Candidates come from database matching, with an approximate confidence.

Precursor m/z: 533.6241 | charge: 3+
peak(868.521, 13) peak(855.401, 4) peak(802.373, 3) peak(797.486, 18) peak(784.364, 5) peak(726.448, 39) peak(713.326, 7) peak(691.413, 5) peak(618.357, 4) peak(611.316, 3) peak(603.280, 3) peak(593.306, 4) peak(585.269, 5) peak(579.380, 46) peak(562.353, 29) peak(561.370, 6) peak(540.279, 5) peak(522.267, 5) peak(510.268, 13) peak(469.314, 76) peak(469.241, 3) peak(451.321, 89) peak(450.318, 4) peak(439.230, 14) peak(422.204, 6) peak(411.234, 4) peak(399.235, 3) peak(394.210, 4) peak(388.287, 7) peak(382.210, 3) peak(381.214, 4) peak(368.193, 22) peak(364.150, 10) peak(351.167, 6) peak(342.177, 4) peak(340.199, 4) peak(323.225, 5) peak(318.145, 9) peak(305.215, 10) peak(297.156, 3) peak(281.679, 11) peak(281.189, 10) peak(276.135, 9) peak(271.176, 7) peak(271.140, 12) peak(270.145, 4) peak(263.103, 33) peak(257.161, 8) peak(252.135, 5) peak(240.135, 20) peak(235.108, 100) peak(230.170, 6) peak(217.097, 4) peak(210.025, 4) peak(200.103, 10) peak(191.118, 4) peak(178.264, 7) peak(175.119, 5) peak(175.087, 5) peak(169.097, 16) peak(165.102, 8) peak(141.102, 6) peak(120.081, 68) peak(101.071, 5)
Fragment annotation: [(235.108, "a2"), (451.321, "y1"), (120.081, "imm F"), (579.380, "y2"), (726.448, "y3"), (263.103, "b2"), (562.353, "y2-NH3"), (368.193, "PAAQ internal"), (240.135, "PAA internal"), (797.486, "y4"), (169.097, "PA internal"), (439.230, "PAAQA internal"), (510.268, "PAAQAA internal"), (868.521, "y5"), (271.140, "AAQ internal"), (281.679, "y2-NH3^2"), (305.215, "cleaved tag"), (200.103, "AQ internal"), (364.150, "b3"), (276.135, "FQ internal"), (713.326, "b7-H2O"), (561.370, "y2-H2O"), (141.102, "PA-CO internal"), (101.071, "imm Q"), (252.135, "TPA-H2O internal"), (784.364, "b8-H2O"), (585.269, "b6-H2O"), (342.177, "AAQA internal"), (855.401, "b9-H2O"), (618.357, "y9^2"), (270.145, "TPA internal"), (603.280, "b6"), (802.373, "b8")]
Peptide call: DFTPAAQAAFQK[+304.2071]
Confidence in the match: very high
Formula: C67[13C]7H112N16[15N]2O21 | Precursor mass error: +5.0 ppm | Intensity explained: 74% | Bond coverage: 8 of 11 | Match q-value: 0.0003 | Observed mass: 1597.850 Da | Residues whose order the peaks leave open: D1-F2, P4-A6

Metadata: The sample was taken from Mus musculus. Experimental condition: material: heart. The sample was digested using trypsin. Fragmentation was carried out by HCD, with Orbitrap Fusion Lumos as the instrument.